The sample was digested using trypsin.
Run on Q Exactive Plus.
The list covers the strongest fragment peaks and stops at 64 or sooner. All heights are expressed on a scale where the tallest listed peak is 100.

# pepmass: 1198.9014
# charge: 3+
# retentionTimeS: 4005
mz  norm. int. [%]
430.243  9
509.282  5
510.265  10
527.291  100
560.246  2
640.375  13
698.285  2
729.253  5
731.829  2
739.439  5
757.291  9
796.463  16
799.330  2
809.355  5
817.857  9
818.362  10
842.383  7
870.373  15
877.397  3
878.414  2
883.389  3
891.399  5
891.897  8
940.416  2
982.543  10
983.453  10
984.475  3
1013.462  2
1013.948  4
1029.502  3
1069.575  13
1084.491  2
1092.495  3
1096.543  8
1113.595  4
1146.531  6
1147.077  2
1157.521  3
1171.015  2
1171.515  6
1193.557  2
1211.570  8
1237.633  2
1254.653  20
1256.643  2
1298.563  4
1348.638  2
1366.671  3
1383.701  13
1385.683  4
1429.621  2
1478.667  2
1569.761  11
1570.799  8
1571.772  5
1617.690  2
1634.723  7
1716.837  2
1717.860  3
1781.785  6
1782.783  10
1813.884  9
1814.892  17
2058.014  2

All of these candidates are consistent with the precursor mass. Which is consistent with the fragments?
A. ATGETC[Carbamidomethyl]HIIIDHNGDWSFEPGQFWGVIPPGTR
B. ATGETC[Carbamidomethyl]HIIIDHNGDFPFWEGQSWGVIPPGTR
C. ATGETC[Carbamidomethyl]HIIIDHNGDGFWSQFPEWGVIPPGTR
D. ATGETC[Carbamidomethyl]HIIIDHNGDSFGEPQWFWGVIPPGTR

Option B.

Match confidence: confident
Fragment assignments:
| m/z | ion |
|---|---|
| 430.243 | y4 |
| 509.282 | y5-H2O |
| 510.265 | y5-NH3 |
| 527.291 | y5 |
| 560.246 | internal PFWE |
| 640.375 | y6 |
| 731.829 | b13++ |
| 739.439 | y7 |
| 757.291 | b7 |
| 796.463 | y8 |
| 809.355 | b15-NH3++ |
| 817.857 | b15++ |
| 818.362 | b15++ 13C |
| 842.383 | a8 |
| 870.373 | b8 |
| 891.399 | b16++ |
| 891.897 | b16++ 13C |
| 982.543 | y9 |
| 983.453 | b9 |
| 1013.462 | b18++ |
| 1029.502 | y18-H2O++ |
| 1069.575 | y10 |
| 1096.543 | b10 |
| 1171.015 | b20++ |
| 1171.515 | b20++ 13C |
| 1193.557 | b11-H2O |
| 1211.570 | b11 |
| 1237.633 | y12-NH3 |
| 1254.653 | y12 |
| 1298.563 | b23-NH3++ |
| 1348.638 | b12 |
| 1366.671 | y13-NH3 |
| 1383.701 | y13 |
| 1569.761 | y14 |
| 1617.690 | b15-NH3 |
| 1634.723 | b15 |
| 1716.837 | y15 |
| 1781.785 | b16 |
| 1782.783 | b16 13C |
| 1813.884 | y16 |
| 1814.892 | y16 13C |
| 2058.014 | y18-H2O |